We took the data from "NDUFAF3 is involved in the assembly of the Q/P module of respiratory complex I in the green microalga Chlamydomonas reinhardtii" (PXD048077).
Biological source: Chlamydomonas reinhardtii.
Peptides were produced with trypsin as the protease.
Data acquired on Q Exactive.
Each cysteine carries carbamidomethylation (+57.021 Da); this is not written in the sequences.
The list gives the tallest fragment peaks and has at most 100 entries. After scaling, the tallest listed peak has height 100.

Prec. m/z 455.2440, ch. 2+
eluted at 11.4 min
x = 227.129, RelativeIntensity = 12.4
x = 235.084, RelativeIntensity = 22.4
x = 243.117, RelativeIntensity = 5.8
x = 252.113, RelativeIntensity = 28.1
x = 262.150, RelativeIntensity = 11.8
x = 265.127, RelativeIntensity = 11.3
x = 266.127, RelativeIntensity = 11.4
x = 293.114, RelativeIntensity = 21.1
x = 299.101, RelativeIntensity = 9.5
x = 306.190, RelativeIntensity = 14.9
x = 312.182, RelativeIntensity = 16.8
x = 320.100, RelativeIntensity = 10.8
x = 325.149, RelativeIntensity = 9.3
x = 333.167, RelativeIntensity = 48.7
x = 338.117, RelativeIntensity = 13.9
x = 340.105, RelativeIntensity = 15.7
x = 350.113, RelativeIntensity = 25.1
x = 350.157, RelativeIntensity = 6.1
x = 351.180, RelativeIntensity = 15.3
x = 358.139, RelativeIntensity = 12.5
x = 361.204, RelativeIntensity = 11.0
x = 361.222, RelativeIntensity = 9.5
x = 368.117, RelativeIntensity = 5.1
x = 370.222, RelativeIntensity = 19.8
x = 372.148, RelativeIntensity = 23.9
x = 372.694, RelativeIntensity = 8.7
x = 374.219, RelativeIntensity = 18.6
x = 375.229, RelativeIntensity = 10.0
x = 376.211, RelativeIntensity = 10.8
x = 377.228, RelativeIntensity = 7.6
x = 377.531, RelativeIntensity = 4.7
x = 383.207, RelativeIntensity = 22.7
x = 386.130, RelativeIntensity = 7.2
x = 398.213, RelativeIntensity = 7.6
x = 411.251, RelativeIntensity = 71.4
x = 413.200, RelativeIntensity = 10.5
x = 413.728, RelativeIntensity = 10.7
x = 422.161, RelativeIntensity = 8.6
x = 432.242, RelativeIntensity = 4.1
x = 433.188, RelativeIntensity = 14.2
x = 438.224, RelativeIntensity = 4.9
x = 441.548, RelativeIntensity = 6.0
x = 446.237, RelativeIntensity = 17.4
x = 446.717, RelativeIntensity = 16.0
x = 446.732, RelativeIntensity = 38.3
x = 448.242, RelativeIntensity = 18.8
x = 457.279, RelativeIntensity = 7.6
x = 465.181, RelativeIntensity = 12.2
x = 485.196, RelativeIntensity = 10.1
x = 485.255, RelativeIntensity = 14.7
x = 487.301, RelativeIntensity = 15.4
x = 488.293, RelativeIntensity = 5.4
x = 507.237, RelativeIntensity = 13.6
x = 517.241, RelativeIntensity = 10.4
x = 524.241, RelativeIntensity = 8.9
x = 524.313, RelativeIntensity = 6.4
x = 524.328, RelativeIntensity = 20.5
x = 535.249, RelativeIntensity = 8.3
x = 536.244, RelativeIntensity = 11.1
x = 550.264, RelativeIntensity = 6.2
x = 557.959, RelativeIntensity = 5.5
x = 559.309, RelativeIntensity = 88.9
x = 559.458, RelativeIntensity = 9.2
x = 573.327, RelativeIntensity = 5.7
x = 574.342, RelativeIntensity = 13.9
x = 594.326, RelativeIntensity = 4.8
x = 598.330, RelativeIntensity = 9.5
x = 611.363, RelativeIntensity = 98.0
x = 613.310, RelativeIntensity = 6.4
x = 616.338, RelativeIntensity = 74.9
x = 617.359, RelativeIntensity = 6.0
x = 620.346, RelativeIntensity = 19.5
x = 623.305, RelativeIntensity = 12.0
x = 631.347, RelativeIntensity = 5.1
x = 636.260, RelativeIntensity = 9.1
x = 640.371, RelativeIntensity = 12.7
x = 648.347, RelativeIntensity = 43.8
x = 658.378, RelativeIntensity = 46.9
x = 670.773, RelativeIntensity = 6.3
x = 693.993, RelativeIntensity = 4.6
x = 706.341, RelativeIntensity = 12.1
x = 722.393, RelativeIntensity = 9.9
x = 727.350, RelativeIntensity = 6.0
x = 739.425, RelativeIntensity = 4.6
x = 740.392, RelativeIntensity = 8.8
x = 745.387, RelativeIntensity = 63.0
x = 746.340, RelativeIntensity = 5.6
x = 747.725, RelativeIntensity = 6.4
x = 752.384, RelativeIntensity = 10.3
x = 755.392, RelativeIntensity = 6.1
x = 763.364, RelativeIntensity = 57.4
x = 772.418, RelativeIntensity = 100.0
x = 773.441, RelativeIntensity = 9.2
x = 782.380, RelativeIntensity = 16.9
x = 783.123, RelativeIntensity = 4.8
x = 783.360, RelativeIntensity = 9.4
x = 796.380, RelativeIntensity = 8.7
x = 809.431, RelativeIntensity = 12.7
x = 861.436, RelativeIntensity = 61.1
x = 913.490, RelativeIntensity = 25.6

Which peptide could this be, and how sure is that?
HNVPSLDK
ID confidence: very high

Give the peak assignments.
772.418 (y7) | 559.309 (y5) | 763.364 (b7) | 333.167 (b3-H2O) | 658.378 (y6) | 648.347 (b6) | 446.732 (prec-NH3++) | 252.113 (b2) | 235.084 (b2-NH3) | 446.237 (prec-H2O++) | 351.180 (b3) | 640.371 (y6-H2O) | 375.229 (y3) | 755.392 (y7-NH3) | 746.340 (b7-NH3)

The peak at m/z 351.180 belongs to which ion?
Peak at m/z 351.180, assigned b3: the first 3 residues (HNV), charge 1+.

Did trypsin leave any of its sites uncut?
No, none.